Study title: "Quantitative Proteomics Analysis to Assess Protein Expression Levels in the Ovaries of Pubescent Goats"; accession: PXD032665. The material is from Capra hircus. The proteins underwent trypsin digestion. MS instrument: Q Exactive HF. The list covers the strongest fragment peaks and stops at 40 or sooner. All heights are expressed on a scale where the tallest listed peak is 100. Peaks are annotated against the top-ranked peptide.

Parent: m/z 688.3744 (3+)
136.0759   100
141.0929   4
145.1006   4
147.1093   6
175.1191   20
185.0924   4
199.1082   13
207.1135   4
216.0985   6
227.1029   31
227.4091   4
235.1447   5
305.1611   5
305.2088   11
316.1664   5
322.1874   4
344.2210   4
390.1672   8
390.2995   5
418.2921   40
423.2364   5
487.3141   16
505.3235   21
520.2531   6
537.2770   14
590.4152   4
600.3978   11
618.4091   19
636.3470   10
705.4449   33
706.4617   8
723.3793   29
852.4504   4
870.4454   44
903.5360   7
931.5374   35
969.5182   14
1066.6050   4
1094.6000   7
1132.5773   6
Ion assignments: 136.0759 -> imm. Y, 175.1191 -> y1, 185.0924 -> internal SP, 199.1082 -> internal PE-CO, 216.0985 -> internal NT, 227.1029 -> internal PE, 305.1611 -> y2-NH3, 322.1874 -> y2, 390.1672 -> internal PEY, 390.2995 -> a1, 418.2921 -> b1, 423.2364 -> y3, 487.3141 -> b2-H2O, 505.3235 -> b2, 520.2531 -> y4-NH3, 537.2770 -> y4, 590.4152 -> a3, 600.3978 -> b3-H2O, 618.4091 -> b3, 636.3470 -> y5, 705.4449 -> b4, 723.3793 -> y6, 870.4454 -> y7, 931.5374 -> b6, 969.5182 -> y8, 1066.6050 -> a7, 1094.6000 -> b7, 1132.5773 -> y9
Peptide: [+304.2054]-ISLSPEYVFSVNTFR
Match confidence: high, 99%
Other contenders: none found
Modifications: an iTRAQ 8-plex tag on the N-terminus; Calculated monoisotopic mass: 2062.1042 Da; Mass error: -1.4 ppm; Bonds covered: 13 of 14; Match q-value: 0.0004; Measured neutral mass: 2062.101 Da; Order taken from the database: P5-E6